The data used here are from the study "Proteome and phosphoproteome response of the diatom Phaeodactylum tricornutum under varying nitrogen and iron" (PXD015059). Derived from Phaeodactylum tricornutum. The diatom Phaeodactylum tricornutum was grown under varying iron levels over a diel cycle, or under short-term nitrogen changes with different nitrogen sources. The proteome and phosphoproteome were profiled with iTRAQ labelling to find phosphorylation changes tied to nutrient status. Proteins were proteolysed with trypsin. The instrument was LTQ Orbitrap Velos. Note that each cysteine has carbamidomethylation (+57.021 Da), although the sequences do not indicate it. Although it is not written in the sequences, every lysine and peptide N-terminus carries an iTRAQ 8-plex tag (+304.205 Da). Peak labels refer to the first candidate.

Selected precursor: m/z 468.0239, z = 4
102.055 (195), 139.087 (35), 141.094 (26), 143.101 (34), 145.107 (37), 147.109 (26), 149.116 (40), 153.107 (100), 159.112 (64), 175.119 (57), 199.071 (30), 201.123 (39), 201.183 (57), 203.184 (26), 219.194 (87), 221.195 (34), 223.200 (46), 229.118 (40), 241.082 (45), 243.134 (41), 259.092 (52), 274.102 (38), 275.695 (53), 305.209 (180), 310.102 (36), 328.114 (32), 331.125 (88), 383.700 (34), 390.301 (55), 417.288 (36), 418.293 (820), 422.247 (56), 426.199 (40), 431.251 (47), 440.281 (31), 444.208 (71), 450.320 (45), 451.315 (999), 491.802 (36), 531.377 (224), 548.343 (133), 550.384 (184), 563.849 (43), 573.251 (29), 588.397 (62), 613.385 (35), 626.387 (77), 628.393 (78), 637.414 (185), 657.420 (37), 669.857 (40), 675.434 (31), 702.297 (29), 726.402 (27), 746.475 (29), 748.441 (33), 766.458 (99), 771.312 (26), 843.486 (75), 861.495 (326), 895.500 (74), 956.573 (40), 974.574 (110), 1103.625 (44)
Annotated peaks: 451.315 [y1], 550.384 [y2], 275.695 [y2++], 637.414 [y3], 766.458 [y4], 895.500 [y5], 669.857 [y10++], 726.402 [y11++], 418.293 [b1], 531.377 [b2], 588.397 [b3], 675.434 [b4], 746.475 [b5], 861.495 [b6], 974.574 [b7], 1103.625 [b8], 748.441 [y4-H2O], 657.420 [b4-H2O], 843.486 [b6-H2O], 956.573 [b7-H2O], 390.301 [a1], 201.123 [int. DL-CO], 229.118 [int. DL], 241.082 [int. EE-H2O], 243.134 [int. LE], 259.092 [int. EE], 274.102 [int. SAD], 331.125 [int. GSAD], 102.055 [imm. E], 305.209 [whole tag]
Match: LIGSADLEESVK (0.99)
Formula: C68[13C]14H141N19[15N]2O27; Bonds covered: 11 of 11; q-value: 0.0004; Taxon: Phaeodactylum tricornutum; Residues the ladder does not order: none